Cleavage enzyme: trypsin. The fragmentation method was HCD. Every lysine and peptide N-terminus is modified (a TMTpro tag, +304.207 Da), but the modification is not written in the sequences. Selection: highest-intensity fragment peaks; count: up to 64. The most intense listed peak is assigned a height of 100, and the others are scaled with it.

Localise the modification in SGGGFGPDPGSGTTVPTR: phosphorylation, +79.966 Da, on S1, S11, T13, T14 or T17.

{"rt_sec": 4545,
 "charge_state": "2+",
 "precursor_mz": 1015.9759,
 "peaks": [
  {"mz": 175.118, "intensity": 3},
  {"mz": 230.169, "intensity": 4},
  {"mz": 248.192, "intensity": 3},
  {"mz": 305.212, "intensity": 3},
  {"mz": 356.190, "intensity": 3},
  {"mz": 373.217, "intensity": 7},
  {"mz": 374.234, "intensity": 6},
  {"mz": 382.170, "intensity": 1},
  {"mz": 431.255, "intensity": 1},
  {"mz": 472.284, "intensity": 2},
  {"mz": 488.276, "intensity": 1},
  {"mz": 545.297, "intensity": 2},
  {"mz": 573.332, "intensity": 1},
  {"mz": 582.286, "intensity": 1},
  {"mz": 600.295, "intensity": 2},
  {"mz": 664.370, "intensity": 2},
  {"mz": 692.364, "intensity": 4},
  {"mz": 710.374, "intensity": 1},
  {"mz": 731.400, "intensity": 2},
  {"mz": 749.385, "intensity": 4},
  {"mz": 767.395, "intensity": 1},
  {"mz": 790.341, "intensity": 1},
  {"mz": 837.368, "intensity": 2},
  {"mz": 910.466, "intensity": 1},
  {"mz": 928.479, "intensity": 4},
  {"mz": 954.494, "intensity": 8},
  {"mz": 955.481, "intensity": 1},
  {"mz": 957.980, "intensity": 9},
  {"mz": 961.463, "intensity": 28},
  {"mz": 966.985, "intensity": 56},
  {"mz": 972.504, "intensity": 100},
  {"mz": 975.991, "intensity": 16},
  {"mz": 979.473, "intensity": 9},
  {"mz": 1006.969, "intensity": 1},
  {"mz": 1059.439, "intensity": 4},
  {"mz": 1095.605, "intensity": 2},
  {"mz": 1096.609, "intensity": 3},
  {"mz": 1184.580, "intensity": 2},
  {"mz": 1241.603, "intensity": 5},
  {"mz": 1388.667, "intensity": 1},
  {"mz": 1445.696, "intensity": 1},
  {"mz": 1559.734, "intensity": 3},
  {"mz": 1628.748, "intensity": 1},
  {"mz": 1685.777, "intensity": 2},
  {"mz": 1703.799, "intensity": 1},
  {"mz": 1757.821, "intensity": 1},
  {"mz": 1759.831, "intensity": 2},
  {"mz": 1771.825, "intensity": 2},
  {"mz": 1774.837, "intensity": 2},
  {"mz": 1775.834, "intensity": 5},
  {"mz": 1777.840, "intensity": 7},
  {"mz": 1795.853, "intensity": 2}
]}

Ion evidence (y10 at 972.504, b8 at 1059.439 and y13 at 1241.603) fits S1, not S11. S1, not T13, is consistent with y10 at 972.504, b8 at 1059.439 and y13 at 1241.603. Evidence: y10 at 972.504, b8 at 1059.439 and y13 at 1241.603. Fits S1. Does not fit T14. The site turns out to be S1: S(+79.97)GGGFGPDPGSGTTVPTR.

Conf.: 99%
Assigned peaks: y1 at 175.118 | intact tag at 305.212 | y3-NH3 at 356.190 | y3 at 373.217 | b2-H3PO4 at 431.255 | y4 at 472.284 | b3-H3PO4 at 488.276 | b4-H3PO4 at 545.297 | y5 at 573.332 | b5-H3PO4 at 692.364 | y7 at 731.400 | b6-H3PO4 at 749.385 | b5 at 790.341 | y10-H2O at 954.494 | y10-NH3 at 955.481 | b8-H3PO4 at 961.463 | p-H3PO4(2+) at 966.985 | y10 at 972.504 | p-H2O(2+) at 1006.969 | b8 at 1059.439 | y12 at 1184.580 | y13 at 1241.603 | y14 at 1388.667 | y15 at 1445.696 | y17 at 1559.734